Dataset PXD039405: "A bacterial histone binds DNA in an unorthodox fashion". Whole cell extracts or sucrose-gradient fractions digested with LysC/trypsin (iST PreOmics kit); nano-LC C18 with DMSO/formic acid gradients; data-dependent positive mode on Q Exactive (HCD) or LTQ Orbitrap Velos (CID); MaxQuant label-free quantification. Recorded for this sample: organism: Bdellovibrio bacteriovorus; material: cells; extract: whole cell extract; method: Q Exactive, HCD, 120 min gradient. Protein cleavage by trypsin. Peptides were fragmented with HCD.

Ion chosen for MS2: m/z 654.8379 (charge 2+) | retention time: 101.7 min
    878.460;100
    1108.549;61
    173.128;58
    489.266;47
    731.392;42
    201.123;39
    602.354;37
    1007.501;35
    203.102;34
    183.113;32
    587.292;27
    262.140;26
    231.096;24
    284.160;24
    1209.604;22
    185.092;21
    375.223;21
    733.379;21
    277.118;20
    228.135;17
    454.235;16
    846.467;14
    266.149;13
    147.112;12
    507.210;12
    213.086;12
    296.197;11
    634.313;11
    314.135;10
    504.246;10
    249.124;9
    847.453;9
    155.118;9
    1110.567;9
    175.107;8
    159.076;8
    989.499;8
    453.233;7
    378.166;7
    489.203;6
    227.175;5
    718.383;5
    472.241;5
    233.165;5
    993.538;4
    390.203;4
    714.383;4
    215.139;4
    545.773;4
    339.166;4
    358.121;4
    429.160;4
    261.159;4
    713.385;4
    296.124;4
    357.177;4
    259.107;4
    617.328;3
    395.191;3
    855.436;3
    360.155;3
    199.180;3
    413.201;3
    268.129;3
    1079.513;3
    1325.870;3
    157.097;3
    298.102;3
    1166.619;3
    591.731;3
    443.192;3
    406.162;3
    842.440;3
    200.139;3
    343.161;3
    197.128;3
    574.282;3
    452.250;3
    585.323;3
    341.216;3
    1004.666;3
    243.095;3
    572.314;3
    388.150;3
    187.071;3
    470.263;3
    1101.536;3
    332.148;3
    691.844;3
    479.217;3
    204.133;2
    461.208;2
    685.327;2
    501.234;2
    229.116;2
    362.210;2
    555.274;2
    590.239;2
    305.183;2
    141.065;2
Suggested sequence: VTTEFEINLDK (confident, 99%)
Molecular formula: C58H93N13O21 | Monoisotopic mass: 1307.6609 Da | Error: +0.3 ppm | Intensity explained: 72% | Bond coverage: 10 of 10 | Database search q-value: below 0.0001 | Source protein: Transcriptional regulator, MarR family (Bd0646, Q6MQ39) | Location: 48-58 | Taxon: Bdellovibrio bacteriovorus | Neutral mass: 1307.661 Da | Order not shown by the fragments: none
What each peak is: 147.112 = y1 +K, 262.140 = y2 +D, 375.223 = y3 +L, 489.266 = y4 +N, 602.354 = y5 +I, 731.392 = y6 +E, 878.460 = y7 +F, 1007.501 = y8 +E, 1108.549 = y9 +T, 1209.604 = y10 +T, 201.123 = b2 +VT, 472.241 = y4-NH3, 585.323 = y5-NH3, 713.385 = y6-H2O, 989.499 = y8-H2O, 545.773 = y9-H2O(2+), 183.113 = b2-H2O, 284.160 = b3-H2O, 413.201 = b4-H2O, 173.128 = a2, 175.107 = internal TT-CO, 185.092 = internal TT-H2O, 200.139 = internal IN-CO, 203.102 = internal TT, 213.086 = internal TE-H2O, 228.135 = internal IN, 229.116 = internal LD, 231.096 = internal TE, 249.124 = internal EF-CO, 259.107 = internal EF-H2O, 277.118 = internal EF, 339.166 = internal EIN-H2O, 341.216 = internal INL, 343.161 = internal NLD, 357.177 = internal EIN, 360.155 = internal TEF-H2O, 378.166 = internal TEF, 388.150 = internal EFE-H2O, 390.203 = internal FEI, 406.162 = internal EFE, 470.263 = internal EINL, 504.246 = internal FEIN, 507.210 = internal TEFE